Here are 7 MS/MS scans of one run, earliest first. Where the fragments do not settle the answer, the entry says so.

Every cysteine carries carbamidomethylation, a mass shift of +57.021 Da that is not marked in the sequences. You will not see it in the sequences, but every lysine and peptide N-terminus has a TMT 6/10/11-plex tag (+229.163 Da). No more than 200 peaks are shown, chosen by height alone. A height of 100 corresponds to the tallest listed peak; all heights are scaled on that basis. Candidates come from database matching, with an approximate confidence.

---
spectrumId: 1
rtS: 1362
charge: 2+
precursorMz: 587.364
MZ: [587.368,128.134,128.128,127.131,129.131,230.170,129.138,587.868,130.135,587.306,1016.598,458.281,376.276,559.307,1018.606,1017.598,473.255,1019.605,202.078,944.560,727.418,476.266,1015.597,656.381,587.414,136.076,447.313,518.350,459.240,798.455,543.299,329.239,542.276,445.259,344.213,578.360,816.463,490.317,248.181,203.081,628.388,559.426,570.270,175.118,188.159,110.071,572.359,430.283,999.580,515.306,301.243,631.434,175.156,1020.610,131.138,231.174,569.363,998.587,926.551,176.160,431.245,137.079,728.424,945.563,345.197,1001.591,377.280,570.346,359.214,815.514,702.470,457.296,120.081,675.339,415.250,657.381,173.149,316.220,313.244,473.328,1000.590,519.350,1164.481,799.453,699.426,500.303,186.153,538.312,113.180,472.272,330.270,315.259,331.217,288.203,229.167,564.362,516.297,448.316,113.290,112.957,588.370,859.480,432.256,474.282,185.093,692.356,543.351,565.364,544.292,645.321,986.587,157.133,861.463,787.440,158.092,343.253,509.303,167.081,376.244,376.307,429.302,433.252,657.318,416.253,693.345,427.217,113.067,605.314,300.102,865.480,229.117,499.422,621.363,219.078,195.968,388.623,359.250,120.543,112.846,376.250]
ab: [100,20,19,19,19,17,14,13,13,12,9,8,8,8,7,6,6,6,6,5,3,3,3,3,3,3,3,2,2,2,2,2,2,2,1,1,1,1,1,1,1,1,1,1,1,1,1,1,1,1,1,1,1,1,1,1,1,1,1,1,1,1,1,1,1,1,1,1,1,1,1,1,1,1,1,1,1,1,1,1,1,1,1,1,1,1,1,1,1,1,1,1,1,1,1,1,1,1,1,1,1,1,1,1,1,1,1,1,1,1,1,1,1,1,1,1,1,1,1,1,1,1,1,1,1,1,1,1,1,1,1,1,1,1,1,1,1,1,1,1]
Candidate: DPTIAAK - 60%
Assigned peaks:
587.368 precursor(2+)
128.134 reporter ion
128.128 reporter ion
127.131 reporter ion
129.131 reporter ion
230.170 intact tag
129.138 reporter ion
587.868 precursor(2+) iso1
130.135 reporter ion
376.276 y1
727.418 b5
656.381 b4
447.313 y2
518.350 y3
798.455 b6
543.299 b3
578.360 precursor-18(2+)
628.388 a4
430.283 y2-17
515.306 a3
631.434 y4
131.138 reporter ion
231.174 intact tag iso1
728.424 b5 iso1
345.197 b1
377.280 y1 iso1
657.381 b4 iso1
316.220 y4(2+)
519.350 y3 iso1
799.453 b6 iso1
699.426 a5
448.316 y2 iso1
588.370 precursor(2+) iso2
429.302 y2-18
359.250 y1-17

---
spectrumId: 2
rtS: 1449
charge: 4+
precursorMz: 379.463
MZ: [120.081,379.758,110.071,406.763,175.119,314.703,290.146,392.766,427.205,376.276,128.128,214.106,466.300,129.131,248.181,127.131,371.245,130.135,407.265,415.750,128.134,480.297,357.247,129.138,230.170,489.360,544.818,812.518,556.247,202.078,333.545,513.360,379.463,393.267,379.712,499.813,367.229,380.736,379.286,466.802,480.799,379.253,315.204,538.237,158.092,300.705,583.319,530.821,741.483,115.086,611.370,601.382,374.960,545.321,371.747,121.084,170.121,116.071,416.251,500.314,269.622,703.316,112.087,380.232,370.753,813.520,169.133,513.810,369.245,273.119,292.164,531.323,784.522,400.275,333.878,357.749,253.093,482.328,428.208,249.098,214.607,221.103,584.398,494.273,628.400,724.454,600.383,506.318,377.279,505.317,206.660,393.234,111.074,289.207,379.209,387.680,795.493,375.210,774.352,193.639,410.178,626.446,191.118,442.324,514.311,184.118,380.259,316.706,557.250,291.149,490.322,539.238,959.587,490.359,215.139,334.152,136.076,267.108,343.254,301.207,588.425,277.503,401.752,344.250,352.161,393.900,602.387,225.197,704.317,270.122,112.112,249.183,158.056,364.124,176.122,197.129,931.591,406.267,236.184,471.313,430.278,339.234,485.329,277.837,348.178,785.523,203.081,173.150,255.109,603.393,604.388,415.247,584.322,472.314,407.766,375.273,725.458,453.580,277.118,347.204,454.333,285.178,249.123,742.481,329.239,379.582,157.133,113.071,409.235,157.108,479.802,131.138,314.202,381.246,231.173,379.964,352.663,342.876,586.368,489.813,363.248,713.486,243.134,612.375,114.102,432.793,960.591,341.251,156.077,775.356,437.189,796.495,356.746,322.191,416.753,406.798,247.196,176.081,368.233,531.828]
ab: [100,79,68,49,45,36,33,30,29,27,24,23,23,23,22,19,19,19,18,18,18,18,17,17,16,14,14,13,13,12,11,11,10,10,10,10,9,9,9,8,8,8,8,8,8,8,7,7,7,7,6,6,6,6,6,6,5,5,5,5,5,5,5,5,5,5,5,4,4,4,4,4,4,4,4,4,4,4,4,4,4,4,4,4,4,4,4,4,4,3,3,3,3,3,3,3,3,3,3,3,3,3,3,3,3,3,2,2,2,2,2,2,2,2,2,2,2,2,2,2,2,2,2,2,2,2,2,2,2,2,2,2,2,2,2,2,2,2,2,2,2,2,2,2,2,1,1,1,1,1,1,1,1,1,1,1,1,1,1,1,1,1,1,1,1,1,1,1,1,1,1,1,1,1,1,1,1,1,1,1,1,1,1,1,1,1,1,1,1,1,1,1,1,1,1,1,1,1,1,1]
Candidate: RLELAFEHDR - 99%
Monoisotopic mass: 1513.8204 Da
Matched intensity: 59%
Assigned peaks:
120.081 Imm-F
110.071 Imm-H
406.763 b5(2+)
175.119 y1
314.703 b3(2+)
290.146 y2
427.205 y3
128.128 reporter ion
214.106 y3(2+)
129.131 reporter ion
127.131 reporter ion
371.245 b4(2+)
130.135 reporter ion
407.265 b5(2+) iso1
128.134 reporter ion
480.297 b6(2+)
129.138 reporter ion
230.170 intact tag
544.818 b7(2+)
812.518 b5
556.247 y4
379.463 precursor(4+)
379.712 precursor(4+) iso1
480.799 b6(2+) iso1
315.204 b3(2+) iso1
538.237 y4-18
158.092 y1-17
741.483 b4
611.370 b3-17
374.960 precursor-18(4+)
545.321 b7(2+) iso1
371.747 b4(2+) iso1
121.084 Imm-F iso1
269.622 y4-18(2+)
703.316 y5
112.087 Imm-R-17
813.520 b5 iso1
273.119 y2-17
784.522 a5
253.093 HD internal
482.328 b2-17
428.208 y3 iso1
249.098 EH-18 internal
214.607 y3(2+) iso1
628.400 b3
724.454 b4-17
111.074 Imm-H iso1
387.680 y6(2+)
795.493 b5-17
375.210 precursor-18(4+) iso1
774.352 y6
193.639 b1(2+)
410.178 y3-17
557.250 y4 iso1
291.149 y2 iso1
539.238 y4-18 iso1
959.587 b6
215.139 LE-28 internal
267.108 EH internal
352.161 y5(2+)
704.317 y5 iso1
270.122 y4-18(2+) iso1
176.122 y1 iso1
931.591 a6
785.523 a5 iso1
407.766 b5(2+) iso2
725.458 b4-17 iso1
277.118 FE internal
249.123 FE-28 internal
742.481 b4 iso1
409.235 b8(3+)
157.108 y1-18
131.138 reporter ion
231.173 intact tag iso1
379.964 precursor(4+) iso2
352.663 y5(2+) iso1
713.486 a4
243.134 LE internal
612.375 b3-17 iso1
960.591 b6 iso1
775.356 y6 iso1
796.495 b5-17 iso1

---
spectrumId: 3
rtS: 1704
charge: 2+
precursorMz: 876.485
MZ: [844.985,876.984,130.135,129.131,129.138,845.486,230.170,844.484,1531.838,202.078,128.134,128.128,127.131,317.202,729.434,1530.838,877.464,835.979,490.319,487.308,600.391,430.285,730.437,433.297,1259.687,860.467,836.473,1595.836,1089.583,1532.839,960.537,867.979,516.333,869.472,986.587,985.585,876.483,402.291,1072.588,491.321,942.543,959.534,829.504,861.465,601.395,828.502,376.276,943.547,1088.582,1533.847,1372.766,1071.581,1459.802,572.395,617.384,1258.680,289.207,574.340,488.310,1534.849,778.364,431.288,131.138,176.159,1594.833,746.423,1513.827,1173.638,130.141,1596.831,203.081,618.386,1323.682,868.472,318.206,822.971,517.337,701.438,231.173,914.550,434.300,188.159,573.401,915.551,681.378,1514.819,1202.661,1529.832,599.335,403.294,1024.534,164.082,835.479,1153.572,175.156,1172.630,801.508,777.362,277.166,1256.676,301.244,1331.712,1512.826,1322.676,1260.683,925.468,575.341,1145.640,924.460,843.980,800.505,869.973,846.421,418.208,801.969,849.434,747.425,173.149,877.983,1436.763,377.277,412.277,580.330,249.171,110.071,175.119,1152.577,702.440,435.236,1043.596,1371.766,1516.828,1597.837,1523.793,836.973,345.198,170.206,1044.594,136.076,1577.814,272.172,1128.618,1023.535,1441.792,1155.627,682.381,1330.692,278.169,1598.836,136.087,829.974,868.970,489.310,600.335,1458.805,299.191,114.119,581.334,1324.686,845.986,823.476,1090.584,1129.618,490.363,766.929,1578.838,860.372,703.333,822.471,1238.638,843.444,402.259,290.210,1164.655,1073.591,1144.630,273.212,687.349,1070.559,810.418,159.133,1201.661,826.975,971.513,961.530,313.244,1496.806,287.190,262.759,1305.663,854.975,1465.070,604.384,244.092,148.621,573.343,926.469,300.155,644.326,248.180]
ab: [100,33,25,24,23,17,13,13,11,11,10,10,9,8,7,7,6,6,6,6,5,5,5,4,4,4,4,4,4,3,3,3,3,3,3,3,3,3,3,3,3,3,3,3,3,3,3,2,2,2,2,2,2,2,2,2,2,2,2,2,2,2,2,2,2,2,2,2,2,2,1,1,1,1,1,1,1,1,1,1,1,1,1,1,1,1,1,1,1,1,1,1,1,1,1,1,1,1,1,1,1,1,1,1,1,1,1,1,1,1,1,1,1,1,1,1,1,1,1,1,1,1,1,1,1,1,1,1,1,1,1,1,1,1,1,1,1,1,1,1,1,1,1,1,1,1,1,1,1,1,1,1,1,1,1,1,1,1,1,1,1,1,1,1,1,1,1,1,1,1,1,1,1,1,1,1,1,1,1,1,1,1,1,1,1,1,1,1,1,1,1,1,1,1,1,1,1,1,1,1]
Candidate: SIGIEVNETM(ox)GK - 99%
Monoisotopic mass: 1750.9541 Da
Matched intensity: 45%
Assigned peaks:
130.135 reporter ion
129.131 reporter ion
129.138 reporter ion
230.170 intact tag
844.484 precursor-64(2+)
128.134 reporter ion
128.128 reporter ion
127.131 reporter ion
317.202 b1
729.434 b5
487.308 b3
600.391 b4
430.285 b2
730.437 b5 iso1
433.297 y2
860.467 y6-64
516.333 y3-64
876.483 precursor(2+)
402.291 a2
1072.588 b8 iso1
942.543 b7
959.534 y7-64
829.504 b6 iso1
861.465 y6-64 iso1
601.395 b4 iso1
828.502 b6
376.276 y1
943.547 b7 iso1
1088.582 y8-64
1071.581 b8
572.395 a4
617.384 y4-64
1258.680 y10-64
289.207 a1
488.310 b3 iso1
431.288 b2 iso1
131.138 reporter ion
746.423 y5-64
130.141 reporter ion
618.386 y4-64 iso1
318.206 b1 iso1
517.337 y3-64 iso1
701.438 a5
231.173 intact tag iso1
914.550 a7
434.300 y2 iso1
573.401 a4 iso1
915.551 a7 iso1
681.378 y4
403.294 a2 iso1
1172.630 b9
1322.676 y10
925.468 y6 iso1
924.460 y6
800.505 a6
747.425 y5-64 iso1
377.277 y1 iso1
412.277 b2-18
580.330 y3
1152.577 y8
702.440 a5 iso1
1043.596 a8
1371.766 y11-64
1044.594 a8 iso1
1023.535 y7
682.381 y4 iso1
489.310 b3 iso2
581.334 y3 iso1
290.210 a1 iso1
1073.591 b8 iso2
810.418 y5
1201.661 y9-64
1305.663 y10-17
926.469 y6 iso2

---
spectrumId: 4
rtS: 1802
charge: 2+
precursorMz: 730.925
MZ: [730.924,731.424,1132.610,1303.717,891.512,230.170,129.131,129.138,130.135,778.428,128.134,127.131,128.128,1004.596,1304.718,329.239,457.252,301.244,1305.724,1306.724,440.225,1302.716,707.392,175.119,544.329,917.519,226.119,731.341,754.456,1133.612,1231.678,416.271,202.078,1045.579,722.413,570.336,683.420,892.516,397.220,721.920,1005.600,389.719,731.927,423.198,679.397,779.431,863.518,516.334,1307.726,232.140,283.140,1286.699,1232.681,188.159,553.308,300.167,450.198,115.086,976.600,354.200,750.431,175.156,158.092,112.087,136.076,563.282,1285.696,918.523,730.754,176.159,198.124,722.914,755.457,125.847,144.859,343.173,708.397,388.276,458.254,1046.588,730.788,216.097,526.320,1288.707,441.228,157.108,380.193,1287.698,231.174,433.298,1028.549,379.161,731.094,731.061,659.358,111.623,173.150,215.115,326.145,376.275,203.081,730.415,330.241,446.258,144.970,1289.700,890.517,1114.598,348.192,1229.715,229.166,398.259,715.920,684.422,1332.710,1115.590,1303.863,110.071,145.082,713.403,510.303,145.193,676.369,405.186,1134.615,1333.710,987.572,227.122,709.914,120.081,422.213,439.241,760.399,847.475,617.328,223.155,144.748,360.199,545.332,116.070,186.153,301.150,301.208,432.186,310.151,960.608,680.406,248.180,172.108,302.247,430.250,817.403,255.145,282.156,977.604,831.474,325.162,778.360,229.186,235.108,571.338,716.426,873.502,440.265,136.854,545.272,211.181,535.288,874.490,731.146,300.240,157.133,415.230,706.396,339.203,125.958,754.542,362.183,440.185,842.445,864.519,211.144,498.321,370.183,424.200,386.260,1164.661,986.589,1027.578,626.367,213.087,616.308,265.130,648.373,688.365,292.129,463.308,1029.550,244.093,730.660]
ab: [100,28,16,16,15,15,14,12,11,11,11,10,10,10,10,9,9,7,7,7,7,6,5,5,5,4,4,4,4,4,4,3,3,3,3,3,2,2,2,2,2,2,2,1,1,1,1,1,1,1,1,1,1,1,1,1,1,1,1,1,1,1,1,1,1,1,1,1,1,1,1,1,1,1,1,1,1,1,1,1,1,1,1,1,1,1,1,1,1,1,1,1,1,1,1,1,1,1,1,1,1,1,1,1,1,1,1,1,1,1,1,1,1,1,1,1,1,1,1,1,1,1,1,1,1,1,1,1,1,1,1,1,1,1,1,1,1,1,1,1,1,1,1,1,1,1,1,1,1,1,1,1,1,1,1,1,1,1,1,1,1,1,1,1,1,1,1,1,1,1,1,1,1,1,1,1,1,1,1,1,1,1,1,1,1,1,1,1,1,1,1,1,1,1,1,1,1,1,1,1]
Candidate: VSQYALLPQGR - 99%
Monoisotopic mass: 1459.8350 Da
Matched intensity: 73%
Assigned peaks:
730.924 precursor(2+)
1132.610 y10
891.512 b6
230.170 intact tag
129.131 reporter ion
129.138 reporter ion
130.135 reporter ion
778.428 b5
128.134 reporter ion
127.131 reporter ion
128.128 reporter ion
1004.596 b7
329.239 b1
457.252 y4
301.244 a1
440.225 y4-17
707.392 b4
175.119 y1
544.329 b3
917.519 y8
226.119 PQ internal
754.456 y7
1133.612 y10 iso1
416.271 b2
1045.579 y9
722.413 precursor-17(2+)
570.336 y5
683.420 y6
892.516 b6 iso1
721.920 precursor-18(2+)
1005.600 b7 iso1
679.397 a4
779.431 b5 iso1
863.518 a6
516.334 a3
232.140 y2
283.140 PQG internal
553.308 y5-17
450.198 SQYA internal
976.600 a7
750.431 a5
158.092 y1-17
112.087 Imm-R-17
136.076 Imm-Y
918.523 y8 iso1
198.124 PQ-28 internal
722.914 precursor-17(2+) iso1
755.457 y7 iso1
343.173 y3-17
708.397 b4 iso1
388.276 a2
458.254 y4 iso1
1046.588 y9 iso1
216.097 SQ internal
526.320 b3-18
441.228 y4-17 iso1
157.108 y1-18
231.174 intact tag iso1
1028.549 y9-17
379.161 SQY internal
215.115 y2-17
330.241 b1 iso1
1114.598 y10-18
348.192 YAL internal
1229.715 b9
398.259 b2-18
684.422 y6 iso1
1134.615 y10 iso2
987.572 b7-17
227.122 PQ internal iso1
439.241 y4-18
360.199 y3
545.332 b3 iso1
680.406 a4 iso1
302.247 a1 iso1
977.604 a7 iso1
235.108 YA internal
571.338 y5 iso1
873.502 b6-18
874.490 b6-17
339.203 LPQ internal
864.519 a6 iso1
211.144 LP internal
986.589 b7-18
292.129 QY internal
1029.550 y9-17 iso1

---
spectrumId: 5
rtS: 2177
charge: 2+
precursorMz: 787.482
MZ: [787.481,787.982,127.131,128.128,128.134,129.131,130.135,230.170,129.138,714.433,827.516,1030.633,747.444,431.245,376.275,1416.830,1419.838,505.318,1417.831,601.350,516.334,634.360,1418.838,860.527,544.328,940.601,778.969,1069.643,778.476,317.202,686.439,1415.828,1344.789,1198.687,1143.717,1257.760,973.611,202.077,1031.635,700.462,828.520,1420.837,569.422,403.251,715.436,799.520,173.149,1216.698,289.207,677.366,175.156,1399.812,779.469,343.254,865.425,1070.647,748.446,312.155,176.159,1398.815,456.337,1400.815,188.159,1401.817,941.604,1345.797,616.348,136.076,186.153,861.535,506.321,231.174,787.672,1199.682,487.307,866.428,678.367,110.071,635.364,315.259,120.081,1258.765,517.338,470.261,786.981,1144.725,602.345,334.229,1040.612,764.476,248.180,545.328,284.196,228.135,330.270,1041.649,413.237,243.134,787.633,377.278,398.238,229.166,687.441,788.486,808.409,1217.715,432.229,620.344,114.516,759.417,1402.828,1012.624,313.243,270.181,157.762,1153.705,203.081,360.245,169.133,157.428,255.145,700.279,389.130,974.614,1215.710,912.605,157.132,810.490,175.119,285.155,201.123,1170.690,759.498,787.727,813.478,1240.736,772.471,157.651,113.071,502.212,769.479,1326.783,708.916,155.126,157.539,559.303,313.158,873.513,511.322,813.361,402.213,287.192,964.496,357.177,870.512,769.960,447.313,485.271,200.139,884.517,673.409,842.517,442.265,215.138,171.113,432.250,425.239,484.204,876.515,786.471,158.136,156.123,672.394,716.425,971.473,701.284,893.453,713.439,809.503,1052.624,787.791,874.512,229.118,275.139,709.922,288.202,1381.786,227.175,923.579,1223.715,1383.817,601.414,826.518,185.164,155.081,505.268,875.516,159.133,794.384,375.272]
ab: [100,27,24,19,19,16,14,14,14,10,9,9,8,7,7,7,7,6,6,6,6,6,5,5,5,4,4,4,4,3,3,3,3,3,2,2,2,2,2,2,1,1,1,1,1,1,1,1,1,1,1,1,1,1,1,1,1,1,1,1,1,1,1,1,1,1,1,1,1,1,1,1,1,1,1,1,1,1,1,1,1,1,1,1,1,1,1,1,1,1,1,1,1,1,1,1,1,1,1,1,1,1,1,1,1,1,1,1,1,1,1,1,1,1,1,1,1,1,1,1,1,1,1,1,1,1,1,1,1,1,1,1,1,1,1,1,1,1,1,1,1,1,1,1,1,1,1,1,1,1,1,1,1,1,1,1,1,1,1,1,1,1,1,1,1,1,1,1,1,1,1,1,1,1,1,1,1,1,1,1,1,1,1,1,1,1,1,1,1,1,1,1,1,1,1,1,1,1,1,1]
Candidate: SNIGLIIEEK - 99%
Monoisotopic mass: 1572.9493 Da
Matched intensity: 77%
Assigned peaks:
787.481 precursor(2+)
127.131 reporter ion
128.128 reporter ion
128.134 reporter ion
129.131 reporter ion
130.135 reporter ion
230.170 intact tag
129.138 reporter ion
714.433 b5
827.516 b6
1030.633 y7
747.444 y4
431.245 b2
376.275 y1
505.318 y2
601.350 b4
516.334 a3
634.360 y3
860.527 y5
544.328 b3
940.601 b7
778.969 precursor-17(2+)
1069.643 b8
778.476 precursor-18(2+)
317.202 b1
686.439 a5
1198.687 b9
1143.717 y8
1257.760 y9
973.611 y6
1031.635 y7 iso1
828.520 b6 iso1
403.251 a2
715.436 b5 iso1
799.520 a6
289.207 a1
779.469 precursor-17(2+) iso1
1070.647 b8 iso1
748.446 y4 iso1
941.604 b7 iso1
616.348 y3-18
861.535 y5 iso1
506.321 y2 iso1
231.174 intact tag iso1
1199.682 b9 iso1
487.307 y6(2+)
635.364 y3 iso1
1258.765 y9 iso1
517.338 a3 iso1
1144.725 y8 iso1
545.328 b3 iso1
284.196 IGL internal
228.135 NI internal
1041.649 a8
413.237 b2-18
243.134 IE internal
377.278 y1 iso1
398.238 NIGL internal
687.441 a5 iso1
1012.624 y7-18
974.614 y6 iso1
912.605 a7
810.490 b6-17
285.155 NIG internal
1170.690 a9
1240.736 y9-17
200.139 NI-28 internal
842.517 y5-18
215.138 IE-28 internal
171.113 IG internal
432.250 b2 iso1
809.503 b6-18
1052.624 b8-17
227.175 LI internal
923.579 b7-17

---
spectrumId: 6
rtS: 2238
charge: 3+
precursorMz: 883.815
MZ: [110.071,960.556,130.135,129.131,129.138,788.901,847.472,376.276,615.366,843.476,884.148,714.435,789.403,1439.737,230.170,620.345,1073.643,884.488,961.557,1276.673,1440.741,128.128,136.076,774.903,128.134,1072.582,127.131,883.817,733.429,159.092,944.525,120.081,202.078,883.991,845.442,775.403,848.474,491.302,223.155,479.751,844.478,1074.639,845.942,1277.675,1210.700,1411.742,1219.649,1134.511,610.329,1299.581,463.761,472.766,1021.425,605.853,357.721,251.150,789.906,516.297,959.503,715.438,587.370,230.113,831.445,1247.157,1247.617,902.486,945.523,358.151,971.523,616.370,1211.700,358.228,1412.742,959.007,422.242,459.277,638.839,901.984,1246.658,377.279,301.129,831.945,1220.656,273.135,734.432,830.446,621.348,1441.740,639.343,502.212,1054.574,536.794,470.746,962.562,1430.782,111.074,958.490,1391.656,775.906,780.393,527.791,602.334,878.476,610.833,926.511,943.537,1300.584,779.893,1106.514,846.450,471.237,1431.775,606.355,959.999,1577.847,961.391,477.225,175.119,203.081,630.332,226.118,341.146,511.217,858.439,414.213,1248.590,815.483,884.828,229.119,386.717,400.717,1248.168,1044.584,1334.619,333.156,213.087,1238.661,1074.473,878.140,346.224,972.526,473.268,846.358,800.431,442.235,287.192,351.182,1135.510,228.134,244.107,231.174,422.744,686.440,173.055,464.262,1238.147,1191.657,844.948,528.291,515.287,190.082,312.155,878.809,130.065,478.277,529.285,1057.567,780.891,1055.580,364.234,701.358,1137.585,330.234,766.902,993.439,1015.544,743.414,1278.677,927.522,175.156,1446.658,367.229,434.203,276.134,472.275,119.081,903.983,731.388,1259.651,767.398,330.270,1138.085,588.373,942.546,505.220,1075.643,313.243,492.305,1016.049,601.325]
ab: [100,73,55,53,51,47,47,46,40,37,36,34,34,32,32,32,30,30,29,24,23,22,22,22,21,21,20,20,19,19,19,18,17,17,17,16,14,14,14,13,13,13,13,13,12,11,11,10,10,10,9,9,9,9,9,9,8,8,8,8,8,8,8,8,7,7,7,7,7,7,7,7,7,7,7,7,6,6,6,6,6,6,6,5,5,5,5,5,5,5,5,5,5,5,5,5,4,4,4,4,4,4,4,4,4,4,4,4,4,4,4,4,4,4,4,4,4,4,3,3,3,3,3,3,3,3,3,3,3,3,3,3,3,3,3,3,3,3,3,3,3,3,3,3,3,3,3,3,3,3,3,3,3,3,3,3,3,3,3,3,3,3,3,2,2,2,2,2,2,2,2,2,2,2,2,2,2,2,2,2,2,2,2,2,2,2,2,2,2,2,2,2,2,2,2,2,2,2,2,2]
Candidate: GATGVVETQFGYHIINIEDK - 99%
Monoisotopic mass: 2648.4216 Da
Matched intensity: 79%
Assigned peaks:
110.071 Imm-H
960.556 y6
130.135 reporter ion
129.131 reporter ion
129.138 reporter ion
788.901 b13(2+)
847.472 y5
376.276 y1
615.366 b5
843.476 b7
884.148 precursor(3+) iso1
714.435 b6
789.403 b13(2+) iso1
1439.737 b12
230.170 intact tag
620.345 y3
1073.643 y7
884.488 precursor(3+) iso2
961.557 y6 iso1
1276.673 b11
1440.741 b12 iso1
128.128 reporter ion
136.076 Imm-Y
128.134 reporter ion
1072.582 b9
127.131 reporter ion
883.817 precursor(3+)
733.429 y4
944.525 b8
120.081 Imm-F
845.442 b14(2+)
848.474 y5 iso1
491.302 y2
223.155 HI-28 internal
844.478 b7 iso1
1074.639 y7 iso1
845.942 b14(2+) iso1
1277.675 b11 iso1
1210.700 y8
1411.742 a12
1219.649 b10
605.853 y8(2+)
251.150 HI internal
789.906 b13(2+) iso2
516.297 b4
959.503 b16(2+) iso1
715.438 b6 iso1
587.370 a5
230.113 TQ internal
902.486 b15(2+) iso1
945.523 b8 iso1
358.151 GYH internal
616.370 b5 iso1
1211.700 y8 iso1
358.228 b2
1412.742 a12 iso1
959.007 b16(2+)
459.277 b3
901.984 b15(2+)
377.279 y1 iso1
301.129 YH internal
1220.656 b10 iso1
273.135 YH-28 internal
734.432 y4 iso1
830.446 y5-17
621.348 y3 iso1
1441.740 b12 iso2
1054.574 b9-18
962.562 y6 iso2
1430.782 y10
111.074 Imm-H iso1
780.393 b13-17(2+)
602.334 y3-18
878.476 precursor-17(3+) iso1
926.511 b8-18
943.537 y6-17
779.893 b13-18(2+)
846.450 b14(2+) iso2
471.237 GYHI internal
1431.775 y10 iso1
606.355 y8(2+) iso1
959.999 b16(2+) iso2
1577.847 y11
414.213 YHI internal
815.483 a7
884.828 precursor(3+) iso3
229.119 VE internal
1044.584 a9
333.156 QFG internal
878.140 precursor-17(3+)
287.192 b1
228.134 IN internal
231.174 intact tag iso1
686.440 a6
1191.657 a10
844.948 y12-17(2+)
878.809 precursor-17(3+) iso2
478.277 HIIN internal
780.891 b13-17(2+) iso1
1055.580 b9-18 iso1
364.234 HII internal
1137.585 b19(2+)
330.234 a2
1015.544 b17(2+)
1278.677 b11 iso2
927.522 b8-18 iso1
434.203 TQFG internal
276.134 QF internal
903.983 y13(2+)
1259.651 b11-17
1138.085 b19(2+) iso1
588.373 a5 iso1
942.546 y6-18
505.220 FGYH internal
1075.643 y7 iso2
492.305 y2 iso1
1016.049 b17(2+) iso1

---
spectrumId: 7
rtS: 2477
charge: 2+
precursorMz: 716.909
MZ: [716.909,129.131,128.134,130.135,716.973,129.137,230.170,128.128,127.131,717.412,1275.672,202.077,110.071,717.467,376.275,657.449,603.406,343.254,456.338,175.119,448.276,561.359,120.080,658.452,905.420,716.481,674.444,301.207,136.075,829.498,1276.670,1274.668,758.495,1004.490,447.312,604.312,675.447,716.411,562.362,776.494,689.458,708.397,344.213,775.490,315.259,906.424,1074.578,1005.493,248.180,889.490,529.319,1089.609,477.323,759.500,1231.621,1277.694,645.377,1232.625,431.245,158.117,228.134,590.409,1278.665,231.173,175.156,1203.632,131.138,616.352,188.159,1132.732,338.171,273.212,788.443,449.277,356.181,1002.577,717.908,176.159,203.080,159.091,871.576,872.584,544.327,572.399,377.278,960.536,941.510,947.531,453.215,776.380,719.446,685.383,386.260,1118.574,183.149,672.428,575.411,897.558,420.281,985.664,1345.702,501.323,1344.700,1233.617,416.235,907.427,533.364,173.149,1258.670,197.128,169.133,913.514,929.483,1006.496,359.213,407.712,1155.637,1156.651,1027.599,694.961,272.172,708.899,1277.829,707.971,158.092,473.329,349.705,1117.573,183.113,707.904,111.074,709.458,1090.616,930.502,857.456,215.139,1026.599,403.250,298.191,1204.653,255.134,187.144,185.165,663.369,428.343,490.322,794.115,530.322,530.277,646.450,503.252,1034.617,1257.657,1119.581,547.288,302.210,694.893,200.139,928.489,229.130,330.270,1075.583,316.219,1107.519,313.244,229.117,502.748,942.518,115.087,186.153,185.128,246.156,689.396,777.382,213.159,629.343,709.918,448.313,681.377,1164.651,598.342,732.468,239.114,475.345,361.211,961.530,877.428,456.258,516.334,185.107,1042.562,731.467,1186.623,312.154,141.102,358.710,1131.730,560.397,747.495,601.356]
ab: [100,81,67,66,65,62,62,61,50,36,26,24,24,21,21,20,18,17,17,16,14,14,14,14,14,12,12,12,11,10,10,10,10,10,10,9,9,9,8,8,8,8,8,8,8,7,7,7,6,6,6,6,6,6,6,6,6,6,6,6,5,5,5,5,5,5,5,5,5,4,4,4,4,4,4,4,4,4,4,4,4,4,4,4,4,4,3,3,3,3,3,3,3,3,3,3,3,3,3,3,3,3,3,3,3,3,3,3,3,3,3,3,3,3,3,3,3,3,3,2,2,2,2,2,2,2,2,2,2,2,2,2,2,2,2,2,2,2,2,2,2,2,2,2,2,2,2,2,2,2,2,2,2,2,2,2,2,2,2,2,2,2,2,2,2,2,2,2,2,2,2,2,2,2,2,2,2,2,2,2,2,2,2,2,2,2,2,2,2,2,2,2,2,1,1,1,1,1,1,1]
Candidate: NSLTALMNLAR - 90%
Monoisotopic mass: 1431.8071 Da
Matched intensity: 45%
Assigned peaks:
716.909 precursor(2+)
129.131 reporter ion
128.134 reporter ion
130.135 reporter ion
129.137 reporter ion
230.170 intact tag
128.128 reporter ion
127.131 reporter ion
717.412 precursor(2+) iso1
175.119 y1
829.498 b6
708.397 precursor-17(2+)
344.213 b1
1074.578 b8
889.490 y8
1089.609 y10
645.377 b4
431.245 b2
231.173 intact tag iso1
131.138 reporter ion
788.443 y7
1002.577 y9
717.908 precursor(2+) iso2
544.327 b3
960.536 b7
708.899 precursor-17(2+) iso1
158.092 y1-17
707.904 precursor-18(2+)
1090.616 y10 iso1
403.250 a2
229.130 y2-17
1075.583 b8 iso1
316.219 a1
246.156 y2
456.258 y4-17
516.334 a3

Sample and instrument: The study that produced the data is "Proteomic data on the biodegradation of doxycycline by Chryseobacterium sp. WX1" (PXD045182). The sample comes from Chryseobacterium sp. P567. Experimental condition: strain: WX1; material: cells; time: 24 h; medium: doxycycline degradation medium. Digestion enzyme: trypsin. The instrument was Orbitrap Exploris 480, and the fragmentation method was HCD.